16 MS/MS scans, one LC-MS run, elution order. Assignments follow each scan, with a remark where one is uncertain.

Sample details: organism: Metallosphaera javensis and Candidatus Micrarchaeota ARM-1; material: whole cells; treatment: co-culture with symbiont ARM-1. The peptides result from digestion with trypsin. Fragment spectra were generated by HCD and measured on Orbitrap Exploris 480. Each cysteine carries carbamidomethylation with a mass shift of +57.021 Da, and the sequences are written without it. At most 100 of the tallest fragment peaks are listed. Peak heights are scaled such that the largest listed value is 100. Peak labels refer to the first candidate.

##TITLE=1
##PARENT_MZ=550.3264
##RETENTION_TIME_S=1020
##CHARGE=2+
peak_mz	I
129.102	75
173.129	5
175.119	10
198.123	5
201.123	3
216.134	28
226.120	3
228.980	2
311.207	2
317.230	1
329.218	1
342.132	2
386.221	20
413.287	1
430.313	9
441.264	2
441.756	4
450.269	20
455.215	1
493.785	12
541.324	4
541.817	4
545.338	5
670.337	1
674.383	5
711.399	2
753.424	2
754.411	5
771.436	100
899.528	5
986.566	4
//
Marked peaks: a2 = 173.129, y1 = 175.119, internal SK-H2O = 198.123, b2 = 201.123, internal SK = 216.134, b3-H2O = 311.207, y2 = 317.230, b3 = 329.218, internal PED = 342.132, y6 2+ = 386.221, y3-NH3 = 413.287, y3 = 430.313, y7-H2O 2+ = 441.264, y7-NH3 2+ = 441.756, y7 2+ = 450.269, internal PEDI = 455.215, y8 2+ = 493.785, prec-H2O 2+ = 541.324, prec-NH3 2+ = 541.817, y4 = 545.338, b6 = 670.337, y5 = 674.383, y6-H2O = 753.424, y6-NH3 = 754.411, y6 = 771.436, y7 = 899.528, y8 = 986.566
Proposed peptide: LSKPEDIK[Methyl]R
Confidence in the match: 0.90
Elemental formula: C48H86N14O15; Monoisotopic mass: 1098.6397 Da

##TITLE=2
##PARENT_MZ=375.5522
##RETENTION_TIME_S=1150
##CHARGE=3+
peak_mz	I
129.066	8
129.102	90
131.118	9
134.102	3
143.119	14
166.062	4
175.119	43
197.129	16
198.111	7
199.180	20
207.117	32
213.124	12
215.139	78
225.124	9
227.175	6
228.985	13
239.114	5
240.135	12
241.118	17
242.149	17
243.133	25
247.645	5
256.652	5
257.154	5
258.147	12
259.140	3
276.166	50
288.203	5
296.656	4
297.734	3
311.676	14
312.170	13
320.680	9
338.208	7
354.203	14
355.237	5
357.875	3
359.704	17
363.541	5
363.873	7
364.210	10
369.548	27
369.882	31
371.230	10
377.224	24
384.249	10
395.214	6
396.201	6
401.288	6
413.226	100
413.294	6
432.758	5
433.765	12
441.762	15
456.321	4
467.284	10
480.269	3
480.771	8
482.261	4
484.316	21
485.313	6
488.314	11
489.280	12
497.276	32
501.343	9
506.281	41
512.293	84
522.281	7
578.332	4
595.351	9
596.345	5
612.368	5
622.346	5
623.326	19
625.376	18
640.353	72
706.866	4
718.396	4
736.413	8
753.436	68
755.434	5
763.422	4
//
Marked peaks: y1 = 175.119, a2 = 215.139, b2-H2O = 225.124, b2 = 243.133, y2 = 288.203, prec-H2O 3+ = 369.548, prec-NH3 3+ = 369.882, y6 2+ = 384.249, y3 = 401.288, y7-H2O 2+ = 432.758, y7 2+ = 441.762, b4-H2O = 482.261, y4 = 488.314, y8-H2O 2+ = 497.276, y8 2+ = 506.281, y5 = 625.376
Proposed peptide: IEDK[Methyl]HSILR
Confidence in the match: 0.85
Close rivals: IED[Methyl]KHSILR - 0.05
Positional isomers that this scan does not fully resolve.
Elemental formula: C49H85N15O15; Monoisotopic mass: 1123.6350 Da

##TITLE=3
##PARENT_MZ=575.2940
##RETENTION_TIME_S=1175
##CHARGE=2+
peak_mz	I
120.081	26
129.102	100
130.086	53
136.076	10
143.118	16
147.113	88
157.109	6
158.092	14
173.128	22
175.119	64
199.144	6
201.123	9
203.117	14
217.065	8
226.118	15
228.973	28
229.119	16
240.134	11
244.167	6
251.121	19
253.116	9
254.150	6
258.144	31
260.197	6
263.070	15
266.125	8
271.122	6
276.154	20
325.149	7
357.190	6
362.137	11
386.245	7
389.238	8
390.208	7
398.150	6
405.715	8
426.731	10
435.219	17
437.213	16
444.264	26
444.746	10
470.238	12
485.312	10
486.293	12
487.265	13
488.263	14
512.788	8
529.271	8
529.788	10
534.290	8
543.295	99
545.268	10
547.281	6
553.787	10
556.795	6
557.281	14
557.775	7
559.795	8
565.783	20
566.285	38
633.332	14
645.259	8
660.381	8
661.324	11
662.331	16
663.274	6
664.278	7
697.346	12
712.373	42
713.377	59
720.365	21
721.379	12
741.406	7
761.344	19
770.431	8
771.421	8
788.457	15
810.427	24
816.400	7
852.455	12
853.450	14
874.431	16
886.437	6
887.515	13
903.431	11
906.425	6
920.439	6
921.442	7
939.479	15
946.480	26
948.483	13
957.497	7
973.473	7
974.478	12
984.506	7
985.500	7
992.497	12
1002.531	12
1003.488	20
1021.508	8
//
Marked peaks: y1-H2O = 129.102, y1-NH3 = 130.086, y1 = 147.113, y2-H2O = 258.144, b2 = 263.070, y2 = 276.154, b3 = 362.137, y3 = 389.238, y7 2+ = 444.264, prec-CH4SO 2+ = 543.295, prec-H2O 2+ = 566.285, y5 = 660.381, b6-CH4SO = 697.346, b6 = 761.344, y6-H2O = 770.431, y6-NH3 = 771.421, y6 = 788.457, b7-CH4SO = 810.427, b7 = 874.431, y7 = 887.515, b8-CH4SO = 939.479, y8 = 1002.531, b8 = 1003.488
Proposed peptide: M[Oxidation]DVQK[Methyl]ELEK
Confidence in the match: 0.65
Close rivals: M[Oxidation]DVQKE[Methyl]LEK - 0.20
Positional isomers that this scan does not fully resolve.

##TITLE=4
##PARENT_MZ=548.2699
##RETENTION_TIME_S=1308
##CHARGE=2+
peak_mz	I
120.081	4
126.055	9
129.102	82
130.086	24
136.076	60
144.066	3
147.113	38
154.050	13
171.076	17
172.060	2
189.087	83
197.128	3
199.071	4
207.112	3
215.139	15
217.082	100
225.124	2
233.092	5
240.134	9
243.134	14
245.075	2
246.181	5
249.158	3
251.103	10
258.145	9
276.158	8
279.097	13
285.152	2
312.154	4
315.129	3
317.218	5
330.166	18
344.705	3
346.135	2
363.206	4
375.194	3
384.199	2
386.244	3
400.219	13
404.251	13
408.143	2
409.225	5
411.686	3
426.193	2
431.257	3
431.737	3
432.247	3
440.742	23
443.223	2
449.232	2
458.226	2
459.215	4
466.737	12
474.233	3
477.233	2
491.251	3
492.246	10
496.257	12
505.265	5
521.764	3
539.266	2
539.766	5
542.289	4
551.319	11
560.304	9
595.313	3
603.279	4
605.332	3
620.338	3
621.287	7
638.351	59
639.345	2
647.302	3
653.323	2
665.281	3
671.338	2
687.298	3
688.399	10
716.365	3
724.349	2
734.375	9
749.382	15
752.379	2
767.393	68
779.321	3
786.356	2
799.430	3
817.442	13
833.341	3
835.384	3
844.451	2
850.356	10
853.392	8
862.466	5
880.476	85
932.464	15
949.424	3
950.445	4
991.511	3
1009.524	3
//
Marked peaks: y1-H2O = 129.102, y1-NH3 = 130.086, imm(Y) = 136.076, y1 = 147.113, y2 = 246.181, a2 = 251.103, b2 = 279.097, internal ENA = 315.129, y3 = 317.218, y6 2+ = 344.705, y7-H2O 2+ = 400.219, b3 = 408.143, y7 2+ = 409.225, y4 = 431.257, internal KENA = 443.223, y8-NH3 2+ = 458.226, y8 2+ = 466.737, prec-H2O 2+ = 539.266, y5-H2O = 542.289, y5 = 560.304, b5 = 665.281, y6 = 688.399, b6 = 779.321, y7-H2O = 799.430, y7 = 817.442, b7-NH3 = 833.341, b7 = 850.356, y8 = 932.464, b8 = 949.424
Proposed peptide: YDEKENAVK
Confidence in the match: 0.99
Elemental formula: C47H74N12O18; Monoisotopic mass: 1094.5244 Da

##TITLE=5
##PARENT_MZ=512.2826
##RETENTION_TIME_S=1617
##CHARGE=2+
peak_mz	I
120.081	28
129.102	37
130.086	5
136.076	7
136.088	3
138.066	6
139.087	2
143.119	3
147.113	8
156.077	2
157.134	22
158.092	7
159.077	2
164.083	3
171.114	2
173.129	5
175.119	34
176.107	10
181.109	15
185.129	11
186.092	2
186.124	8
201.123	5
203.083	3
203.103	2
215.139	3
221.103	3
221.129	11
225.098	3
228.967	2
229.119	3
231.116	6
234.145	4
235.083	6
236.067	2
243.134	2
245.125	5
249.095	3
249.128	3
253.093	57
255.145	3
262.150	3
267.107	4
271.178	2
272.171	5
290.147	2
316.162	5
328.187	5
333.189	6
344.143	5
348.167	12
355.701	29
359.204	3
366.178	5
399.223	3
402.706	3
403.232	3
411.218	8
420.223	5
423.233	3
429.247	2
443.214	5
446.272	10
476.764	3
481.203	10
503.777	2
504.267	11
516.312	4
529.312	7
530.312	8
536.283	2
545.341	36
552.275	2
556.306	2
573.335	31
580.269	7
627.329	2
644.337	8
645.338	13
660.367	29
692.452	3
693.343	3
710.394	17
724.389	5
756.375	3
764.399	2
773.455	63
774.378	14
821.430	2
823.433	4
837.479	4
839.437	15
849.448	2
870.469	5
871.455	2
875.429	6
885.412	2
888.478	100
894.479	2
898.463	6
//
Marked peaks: none made
Proposed peptide: no confident match

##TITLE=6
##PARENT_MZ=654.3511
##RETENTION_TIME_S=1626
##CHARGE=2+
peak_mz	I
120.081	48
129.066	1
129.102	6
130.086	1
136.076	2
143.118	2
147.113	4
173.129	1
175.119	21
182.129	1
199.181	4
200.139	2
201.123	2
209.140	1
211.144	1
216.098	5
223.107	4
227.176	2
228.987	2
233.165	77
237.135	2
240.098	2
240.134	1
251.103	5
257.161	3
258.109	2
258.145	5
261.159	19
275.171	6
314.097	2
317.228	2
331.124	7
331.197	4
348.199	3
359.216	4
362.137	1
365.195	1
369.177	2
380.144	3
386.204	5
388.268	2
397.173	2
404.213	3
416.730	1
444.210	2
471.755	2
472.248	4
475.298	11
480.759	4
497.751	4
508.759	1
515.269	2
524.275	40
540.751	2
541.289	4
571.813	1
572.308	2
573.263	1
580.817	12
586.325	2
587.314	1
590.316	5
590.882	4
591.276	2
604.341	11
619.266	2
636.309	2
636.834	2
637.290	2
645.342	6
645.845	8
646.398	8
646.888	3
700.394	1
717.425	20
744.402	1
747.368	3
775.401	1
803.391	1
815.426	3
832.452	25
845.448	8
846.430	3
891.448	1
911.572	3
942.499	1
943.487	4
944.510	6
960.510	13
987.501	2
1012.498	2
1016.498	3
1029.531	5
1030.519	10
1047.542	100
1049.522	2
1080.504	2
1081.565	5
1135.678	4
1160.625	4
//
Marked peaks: imm(F) = 120.081, internal LS-CO = 173.129, y1 = 175.119, internal LS = 201.123, internal SQ = 216.098, a2 = 233.165, b2 = 261.159, y2 = 317.228, internal SQD = 331.124, y6 2+ = 359.216, y3 = 388.268, y7 2+ = 416.730, internal LSQD = 444.210, y8-H2O 2+ = 471.755, y8-NH3 2+ = 472.248, y4 = 475.298, y8 2+ = 480.759, y9-H2O 2+ = 515.269, y9 2+ = 524.275, y10-H2O 2+ = 571.813, y10-NH3 2+ = 572.308, b5-H2O = 573.263, y10 2+ = 580.817, y5-H2O = 586.325, y5-NH3 = 587.314, b5 = 591.276, y5 = 604.341, prec-H2O 2+ = 645.342, prec-H2O 2+ M+1 = 645.845, y6-NH3 = 700.394, y6 = 717.425, y7-NH3 = 815.426, y7 = 832.452, y8-H2O = 942.499, y8-NH3 = 943.487, y8 = 960.510, y9-H2O = 1029.531, y9-NH3 = 1030.519, y9 = 1047.542, y10 = 1160.625
Proposed peptide: FLSQDLESAK[Methyl]R
Confidence in the match: 0.90
Elemental formula: C57H94N16O19; Monoisotopic mass: 1306.6881 Da

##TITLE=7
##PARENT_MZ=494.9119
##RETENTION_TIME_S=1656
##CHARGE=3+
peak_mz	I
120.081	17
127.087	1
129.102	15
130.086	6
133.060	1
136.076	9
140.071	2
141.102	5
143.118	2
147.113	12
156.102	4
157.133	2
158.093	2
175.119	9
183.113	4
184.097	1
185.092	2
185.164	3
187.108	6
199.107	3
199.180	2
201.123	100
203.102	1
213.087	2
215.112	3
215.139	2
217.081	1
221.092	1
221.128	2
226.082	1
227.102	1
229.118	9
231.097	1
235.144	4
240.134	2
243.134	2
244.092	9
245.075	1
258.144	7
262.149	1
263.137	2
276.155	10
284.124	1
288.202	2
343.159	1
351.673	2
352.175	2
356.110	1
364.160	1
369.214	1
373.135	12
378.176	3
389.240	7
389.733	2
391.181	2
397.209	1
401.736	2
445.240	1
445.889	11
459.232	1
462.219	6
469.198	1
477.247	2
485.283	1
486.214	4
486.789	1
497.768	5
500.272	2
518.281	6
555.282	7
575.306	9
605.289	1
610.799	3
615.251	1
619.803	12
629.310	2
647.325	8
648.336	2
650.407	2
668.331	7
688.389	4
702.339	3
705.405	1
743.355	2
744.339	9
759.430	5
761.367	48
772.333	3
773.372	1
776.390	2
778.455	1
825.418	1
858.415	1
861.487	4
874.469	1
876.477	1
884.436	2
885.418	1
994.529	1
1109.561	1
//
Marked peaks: imm(F) = 120.081, imm(Y) = 136.076, y1-NH3 = 158.093, y1 = 175.119, y6 2+ = 389.733, y11 3+ = 445.889, y8 2+ = 497.768, y9 2+ = 555.282, y10-H2O 2+ = 610.799, y10 2+ = 619.803, y11 2+ = 668.331, y6 = 778.455, y8 = 994.529, y9 = 1109.561
Proposed peptide: FPEDSEQGK[Methyl]LYR
Confidence in the match: 0.70

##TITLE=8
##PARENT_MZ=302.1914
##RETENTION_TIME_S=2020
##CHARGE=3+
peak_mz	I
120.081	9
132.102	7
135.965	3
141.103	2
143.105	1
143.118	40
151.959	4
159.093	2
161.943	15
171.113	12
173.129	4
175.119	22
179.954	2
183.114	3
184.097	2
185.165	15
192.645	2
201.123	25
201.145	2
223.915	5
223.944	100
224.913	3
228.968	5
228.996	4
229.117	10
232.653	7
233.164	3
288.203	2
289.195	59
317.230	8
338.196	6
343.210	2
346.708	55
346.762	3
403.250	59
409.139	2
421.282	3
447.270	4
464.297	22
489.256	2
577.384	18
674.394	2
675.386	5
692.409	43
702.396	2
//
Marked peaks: imm(F) = 120.081, y1 = 175.119, a2 = 185.165, internal ID-CO = 201.123, internal ID = 229.117, y3 2+ = 232.653, y4 2+ = 289.195, y2 = 317.230, y5-NH3 2+ = 338.196, y5 2+ = 346.708, y6 2+ = 403.250, y3-NH3 = 447.270, y3 = 464.297, y4 = 577.384, y5-H2O = 674.394, y5-NH3 = 675.386, y5 = 692.409
Proposed peptide: VIDLFK[Methyl]R
Confidence in the match: 0.85
Elemental formula: C43H73N11O10; Monoisotopic mass: 903.5542 Da

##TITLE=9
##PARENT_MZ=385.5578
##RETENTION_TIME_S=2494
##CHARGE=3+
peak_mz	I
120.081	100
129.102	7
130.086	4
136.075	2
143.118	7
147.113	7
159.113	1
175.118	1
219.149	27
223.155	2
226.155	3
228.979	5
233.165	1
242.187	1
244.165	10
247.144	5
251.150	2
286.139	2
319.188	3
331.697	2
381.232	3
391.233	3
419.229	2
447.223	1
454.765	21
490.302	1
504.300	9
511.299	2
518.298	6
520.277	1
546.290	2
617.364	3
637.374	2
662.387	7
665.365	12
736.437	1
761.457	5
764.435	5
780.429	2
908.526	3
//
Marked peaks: imm(F) = 120.081, y1-H2O = 129.102, y1-NH3 = 130.086, y1 = 147.113, a2 = 219.149, y2-H2O = 226.155, internal VK[Methyl] = 242.187, y2 = 244.165, b2 = 247.144, y5 2+ = 331.697, y6 2+ = 381.232, y3 = 391.233, internal K[Methyl]EF = 419.229, y7 2+ = 454.765, y8 2+ = 504.300, internal FVK[Methyl]E = 518.298, y4 = 520.277, y5 = 662.387, a6 = 736.437, y6 = 761.457, b6 = 764.435, y7 = 908.526
Proposed peptide: FVFVK[Methyl]EFPK
Confidence in the match: 0.90
Elemental formula: C60H87N11O12; Monoisotopic mass: 1153.6536 Da

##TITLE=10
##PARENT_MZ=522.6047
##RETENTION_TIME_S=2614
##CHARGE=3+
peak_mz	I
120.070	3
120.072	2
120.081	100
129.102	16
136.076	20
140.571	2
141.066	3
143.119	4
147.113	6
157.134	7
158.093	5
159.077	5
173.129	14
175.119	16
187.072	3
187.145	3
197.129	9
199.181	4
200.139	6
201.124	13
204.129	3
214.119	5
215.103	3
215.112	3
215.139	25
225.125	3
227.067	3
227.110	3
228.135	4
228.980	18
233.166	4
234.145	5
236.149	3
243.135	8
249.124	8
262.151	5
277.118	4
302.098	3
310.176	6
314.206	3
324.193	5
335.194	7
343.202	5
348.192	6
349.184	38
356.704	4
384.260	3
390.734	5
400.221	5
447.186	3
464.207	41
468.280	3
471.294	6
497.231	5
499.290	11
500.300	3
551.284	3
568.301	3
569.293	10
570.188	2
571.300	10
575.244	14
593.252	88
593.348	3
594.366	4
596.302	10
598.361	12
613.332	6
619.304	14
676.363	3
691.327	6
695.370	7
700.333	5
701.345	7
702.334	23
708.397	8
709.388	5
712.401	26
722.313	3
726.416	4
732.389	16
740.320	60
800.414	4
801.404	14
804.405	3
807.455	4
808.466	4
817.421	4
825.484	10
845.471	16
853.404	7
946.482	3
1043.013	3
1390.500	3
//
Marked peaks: imm(F) = 120.081, y1-NH3 = 158.093, y1 = 175.119, internal NL-CO = 200.139, internal VN = 214.119, b2 = 215.103, internal NL = 228.135, internal FE-CO = 249.124, y2 = 262.151, internal FE = 277.118, b3 = 343.202, b7-NH3 2+ = 348.192, y3 = 349.184, b7 2+ = 356.704, internal KGVV = 384.260, b4 = 400.221, y4-NH3 = 447.186, y4 = 464.207, a5 = 471.294, b5 = 499.290, y5-H2O = 575.244, y5 = 593.252, b6 = 598.361, b7-NH3 = 695.370, b7 = 712.401, y6-H2O = 722.313, y6 = 740.320, b8-NH3 = 808.466, b8 = 825.484, y7 = 853.404
Proposed peptide: VDKGVVNLFEDSSR with an M+1 precursor
Confidence in the match: 0.99
Elemental formula: C67H109N19O24; Monoisotopic mass: 1563.7893 Da

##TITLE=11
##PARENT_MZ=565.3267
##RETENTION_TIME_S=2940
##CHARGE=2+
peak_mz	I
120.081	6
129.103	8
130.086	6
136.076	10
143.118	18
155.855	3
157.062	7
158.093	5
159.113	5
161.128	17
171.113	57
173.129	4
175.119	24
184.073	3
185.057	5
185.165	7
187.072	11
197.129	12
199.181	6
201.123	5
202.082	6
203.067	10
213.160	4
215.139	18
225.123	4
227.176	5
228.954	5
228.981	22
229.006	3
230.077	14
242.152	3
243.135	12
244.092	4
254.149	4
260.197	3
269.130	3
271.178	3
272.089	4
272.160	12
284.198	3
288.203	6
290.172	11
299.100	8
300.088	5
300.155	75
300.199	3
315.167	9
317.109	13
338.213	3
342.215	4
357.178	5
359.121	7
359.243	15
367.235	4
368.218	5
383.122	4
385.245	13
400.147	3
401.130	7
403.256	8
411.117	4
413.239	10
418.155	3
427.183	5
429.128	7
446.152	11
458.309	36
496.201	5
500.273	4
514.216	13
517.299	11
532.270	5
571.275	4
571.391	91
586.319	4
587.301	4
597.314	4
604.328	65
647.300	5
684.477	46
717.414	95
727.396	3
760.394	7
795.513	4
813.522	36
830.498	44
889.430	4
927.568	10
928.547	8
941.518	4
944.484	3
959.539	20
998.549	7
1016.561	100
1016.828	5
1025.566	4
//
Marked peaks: a2 = 143.118, y1 = 161.128, b2 = 171.113, internal LS-CO = 173.129, internal SN-H2O = 184.073, internal GE = 187.072, internal IL-CO = 199.181, internal LS = 201.123, internal SN = 202.082, internal EI-CO = 215.139, internal EI-H2O = 225.123, internal IL = 227.176, internal EI = 243.135, a3 = 272.160, y2 = 290.172, b3 = 300.155, internal LSN = 315.167, internal NLE = 357.178, y3-H2O = 385.245, y3 = 403.256, b4 = 413.239, y4-NH3 = 500.273, y4 = 517.299, y5-H2O = 586.319, y5-NH3 = 587.301, y5 = 604.328, y6 = 717.414, b7 = 727.396, y7 = 830.498, y8 = 959.539, y9-H2O = 998.549, y9 = 1016.561
Proposed peptide: IGEILSNLEK[Methyl]
Confidence in the match: 0.75
Close rivals: IGEILSNLE[Methyl]K - 0.15
Positional isomers that this scan does not fully resolve.

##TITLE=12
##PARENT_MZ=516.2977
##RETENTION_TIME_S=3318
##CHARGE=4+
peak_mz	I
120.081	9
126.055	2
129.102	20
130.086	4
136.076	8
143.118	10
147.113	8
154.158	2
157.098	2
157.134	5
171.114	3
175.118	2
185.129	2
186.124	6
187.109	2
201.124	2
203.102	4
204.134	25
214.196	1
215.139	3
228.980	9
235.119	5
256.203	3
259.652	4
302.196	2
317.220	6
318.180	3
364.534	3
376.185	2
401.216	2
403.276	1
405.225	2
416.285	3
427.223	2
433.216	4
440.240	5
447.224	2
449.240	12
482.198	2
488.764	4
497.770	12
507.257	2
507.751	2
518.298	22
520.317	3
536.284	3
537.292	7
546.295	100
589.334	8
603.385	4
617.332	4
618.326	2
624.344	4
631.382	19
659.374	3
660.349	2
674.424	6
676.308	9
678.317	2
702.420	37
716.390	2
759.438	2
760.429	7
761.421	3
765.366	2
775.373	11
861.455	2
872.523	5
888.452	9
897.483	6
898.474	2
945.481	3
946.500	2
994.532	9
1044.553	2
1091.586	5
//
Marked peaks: imm(F) = 120.081, y1-H2O = 129.102, y1-NH3 = 130.086, internal IG-CO = 143.118, y1 = 147.113, internal GV = 157.098, internal LA-CO = 157.134, internal IG = 171.114, internal LA = 185.129, y2-H2O = 186.124, y2-NH3 = 187.109, y2 = 204.134, internal PH = 235.119, b2 = 256.203, b4 2+ = 259.652, y3 = 317.220, y11 3+ = 364.534, internal FDL = 376.185, b3 = 403.276, y4 = 416.285, internal PPHT = 433.216, y9-H2O 2+ = 440.240, internal FDLA = 447.224, y9 2+ = 449.240, y10-H2O 2+ = 488.764, y10 2+ = 497.770, b4 = 518.298, y11-H2O 2+ = 537.292, y11 2+ = 546.295, a5 = 603.385, y13 2+ = 624.344, b5 = 631.382, y7 = 659.374, a6 = 674.424, b6 = 702.420, y8 = 760.429, b8 = 872.523, y9 = 897.483, y10 = 994.532, y11 = 1091.586
Proposed peptide: IK[Methyl]FDLAIGVPPHTGADVIGK
Confidence in the match: 0.85
Elemental formula: C96H156N24O26; Monoisotopic mass: 2061.1623 Da

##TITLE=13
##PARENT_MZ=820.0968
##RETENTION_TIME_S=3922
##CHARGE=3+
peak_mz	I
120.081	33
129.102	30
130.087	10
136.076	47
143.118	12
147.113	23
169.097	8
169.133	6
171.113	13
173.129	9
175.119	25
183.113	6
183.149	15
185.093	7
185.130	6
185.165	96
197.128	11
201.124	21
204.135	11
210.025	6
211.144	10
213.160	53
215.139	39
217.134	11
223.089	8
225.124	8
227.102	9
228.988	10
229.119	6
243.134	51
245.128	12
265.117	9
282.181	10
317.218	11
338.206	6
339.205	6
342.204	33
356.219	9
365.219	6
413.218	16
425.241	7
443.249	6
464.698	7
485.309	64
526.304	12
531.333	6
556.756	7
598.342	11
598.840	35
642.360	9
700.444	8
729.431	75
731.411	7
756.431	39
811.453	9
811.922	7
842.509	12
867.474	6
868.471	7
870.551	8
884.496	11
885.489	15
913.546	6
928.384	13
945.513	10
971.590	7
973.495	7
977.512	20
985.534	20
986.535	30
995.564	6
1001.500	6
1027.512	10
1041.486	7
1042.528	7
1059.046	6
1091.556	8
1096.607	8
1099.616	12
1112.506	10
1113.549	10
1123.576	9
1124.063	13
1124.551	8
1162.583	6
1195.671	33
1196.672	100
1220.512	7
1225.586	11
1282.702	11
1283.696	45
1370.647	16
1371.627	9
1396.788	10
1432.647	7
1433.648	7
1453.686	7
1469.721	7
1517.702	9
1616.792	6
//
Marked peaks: none made
Proposed peptide: no reliable match

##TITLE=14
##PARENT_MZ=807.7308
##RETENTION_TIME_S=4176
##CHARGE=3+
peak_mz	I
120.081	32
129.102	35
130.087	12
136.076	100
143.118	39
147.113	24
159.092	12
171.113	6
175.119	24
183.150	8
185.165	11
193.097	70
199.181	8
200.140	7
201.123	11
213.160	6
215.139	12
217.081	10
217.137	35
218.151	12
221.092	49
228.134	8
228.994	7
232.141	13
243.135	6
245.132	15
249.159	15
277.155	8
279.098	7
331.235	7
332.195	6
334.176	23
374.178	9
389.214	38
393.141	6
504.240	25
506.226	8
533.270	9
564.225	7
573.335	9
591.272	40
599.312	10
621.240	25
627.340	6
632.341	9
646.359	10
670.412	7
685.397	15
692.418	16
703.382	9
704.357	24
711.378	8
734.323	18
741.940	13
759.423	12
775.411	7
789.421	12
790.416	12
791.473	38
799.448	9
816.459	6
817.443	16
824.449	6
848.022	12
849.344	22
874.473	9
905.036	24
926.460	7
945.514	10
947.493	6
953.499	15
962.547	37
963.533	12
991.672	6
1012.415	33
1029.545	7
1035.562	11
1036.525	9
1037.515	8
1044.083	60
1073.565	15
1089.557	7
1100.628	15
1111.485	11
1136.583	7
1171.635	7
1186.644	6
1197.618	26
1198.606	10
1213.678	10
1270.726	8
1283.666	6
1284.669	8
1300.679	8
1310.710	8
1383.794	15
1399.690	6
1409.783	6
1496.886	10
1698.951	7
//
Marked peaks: imm(Y) = 136.076, y1 = 175.119, a2 = 217.137, y2 = 232.141, b2 = 245.132, b3 = 374.178, y5 = 564.225, b11 2+ = 599.312, y6 = 621.240, y7 = 734.323, y8 = 849.344, y9 = 1012.415, y10 = 1111.485, y21-H2O 2+ = 1136.583, b11 = 1197.618, b12 = 1310.710, b13 = 1409.783
Proposed peptide: MLEVAK[Methyl]VGPED[Methyl]IVYDLGCGDGR
Confidence in the match: 0.45
Close rivals: MLEVAK[Methyl]VGPE[Methyl]DIVYDLGCGDGR - 0.25; MLEVAKVGPE[Methyl]D[Methyl]IVYDLGCGDGR - 0.15
Positional isomers that this scan does not fully resolve.

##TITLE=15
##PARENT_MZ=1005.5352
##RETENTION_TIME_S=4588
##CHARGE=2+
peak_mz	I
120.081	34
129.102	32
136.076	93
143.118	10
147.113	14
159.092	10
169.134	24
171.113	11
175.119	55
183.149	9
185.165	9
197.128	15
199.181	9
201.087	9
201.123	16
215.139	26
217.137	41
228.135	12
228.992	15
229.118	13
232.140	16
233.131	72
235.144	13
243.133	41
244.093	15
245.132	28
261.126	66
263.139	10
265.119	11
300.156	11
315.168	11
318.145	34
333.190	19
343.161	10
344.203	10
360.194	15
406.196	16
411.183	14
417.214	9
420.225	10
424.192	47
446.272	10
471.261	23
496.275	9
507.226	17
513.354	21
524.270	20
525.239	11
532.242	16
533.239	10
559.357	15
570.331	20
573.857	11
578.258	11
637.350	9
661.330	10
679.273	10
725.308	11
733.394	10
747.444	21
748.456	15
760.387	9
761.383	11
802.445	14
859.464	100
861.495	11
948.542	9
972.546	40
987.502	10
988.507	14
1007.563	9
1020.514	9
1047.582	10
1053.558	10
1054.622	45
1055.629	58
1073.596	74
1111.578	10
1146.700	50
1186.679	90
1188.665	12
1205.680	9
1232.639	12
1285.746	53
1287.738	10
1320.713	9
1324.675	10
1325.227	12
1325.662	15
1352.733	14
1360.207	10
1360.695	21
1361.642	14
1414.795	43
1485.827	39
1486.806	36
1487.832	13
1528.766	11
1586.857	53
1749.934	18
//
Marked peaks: imm(Y) = 136.076, y1 = 175.119, a2 = 217.137, y2 = 232.140, b2 = 245.132, y3 = 333.190, y4 = 446.272, y5 = 559.357, y7 = 802.445, y8 = 859.464, y9 = 972.546, y10 = 1073.596, y11 = 1186.679
Proposed peptide: MLYTAEILTIGNELLTGR with an M+2 precursor
Confidence in the match: 0.90
Elemental formula: C89H150N22O28S; Monoisotopic mass: 2007.0711 Da

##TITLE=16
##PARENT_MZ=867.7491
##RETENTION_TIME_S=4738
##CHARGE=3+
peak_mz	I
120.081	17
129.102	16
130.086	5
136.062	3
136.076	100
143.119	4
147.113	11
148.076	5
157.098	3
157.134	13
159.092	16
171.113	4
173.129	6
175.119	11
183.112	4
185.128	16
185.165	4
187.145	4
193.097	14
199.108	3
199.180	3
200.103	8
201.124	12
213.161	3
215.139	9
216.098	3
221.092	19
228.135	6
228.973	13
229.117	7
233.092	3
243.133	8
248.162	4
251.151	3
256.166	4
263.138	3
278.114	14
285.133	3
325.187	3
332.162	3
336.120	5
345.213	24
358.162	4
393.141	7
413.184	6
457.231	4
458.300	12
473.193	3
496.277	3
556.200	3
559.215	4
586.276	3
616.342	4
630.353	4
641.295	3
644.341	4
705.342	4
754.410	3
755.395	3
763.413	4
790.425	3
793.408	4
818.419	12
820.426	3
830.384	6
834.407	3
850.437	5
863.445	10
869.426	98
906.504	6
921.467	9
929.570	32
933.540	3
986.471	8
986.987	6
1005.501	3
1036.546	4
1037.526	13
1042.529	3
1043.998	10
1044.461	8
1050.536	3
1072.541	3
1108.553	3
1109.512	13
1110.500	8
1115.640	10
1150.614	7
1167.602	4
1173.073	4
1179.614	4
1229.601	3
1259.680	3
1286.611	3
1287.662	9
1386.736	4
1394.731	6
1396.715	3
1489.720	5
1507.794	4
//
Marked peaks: imm(F) = 120.081, a2 = 157.134, y1 = 175.119, b2 = 185.128, b3 = 256.166, y5 = 616.342, y12 2+ = 754.410, y6 = 763.413, y14 2+ = 863.445, y16 2+ = 986.471, y17 2+ = 1043.998, y18 2+ = 1109.512, y9 = 1167.602, y11 = 1394.731
Proposed peptide: ALAQMDMDSMINLMMK[Methyl]FAELQR
Confidence in the match: 0.65